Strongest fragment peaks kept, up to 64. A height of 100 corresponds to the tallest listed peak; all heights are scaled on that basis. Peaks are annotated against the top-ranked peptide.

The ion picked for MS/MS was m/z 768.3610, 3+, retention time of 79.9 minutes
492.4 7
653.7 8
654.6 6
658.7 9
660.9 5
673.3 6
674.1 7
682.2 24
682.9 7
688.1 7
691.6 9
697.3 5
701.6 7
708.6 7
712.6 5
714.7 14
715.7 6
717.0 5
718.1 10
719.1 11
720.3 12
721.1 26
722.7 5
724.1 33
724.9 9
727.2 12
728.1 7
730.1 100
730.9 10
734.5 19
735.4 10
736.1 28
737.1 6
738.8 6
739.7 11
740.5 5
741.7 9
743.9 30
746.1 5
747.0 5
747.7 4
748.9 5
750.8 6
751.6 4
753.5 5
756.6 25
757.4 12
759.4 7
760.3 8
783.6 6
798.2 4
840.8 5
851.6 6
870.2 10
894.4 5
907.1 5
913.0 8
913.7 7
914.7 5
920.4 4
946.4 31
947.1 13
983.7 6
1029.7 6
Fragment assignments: y9 983.7, y13²⁺ 727.2, y17²⁺ 946.4, b7-H2O or y19³⁺ 720.3, p-H3PO4³⁺ 736.1
Best candidate: GSTS[+79.9663]PDLLM[+15.9949]HQGPPDTAEIIK
Probability: 45%
Competing matches: GS[+79.9663]TSPDLLM[+15.9949]HQGPPDTAEIIK - 10%
The fragments leave the site open.

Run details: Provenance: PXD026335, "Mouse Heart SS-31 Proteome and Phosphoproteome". Organism of origin: Mus musculus. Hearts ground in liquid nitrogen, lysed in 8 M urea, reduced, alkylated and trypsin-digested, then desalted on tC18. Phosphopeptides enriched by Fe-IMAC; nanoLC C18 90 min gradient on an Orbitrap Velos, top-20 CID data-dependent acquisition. Recorded for this sample: material: heart; extract: phosphopeptide enrichment (Fe-IMAC); method: LTQ Orbitrap Velos, CID ion trap MS/MS. The proteins underwent trypsin digestion. How were the ions fragmented? By CID. MS2 resolution: low (0.5 m/z tolerance).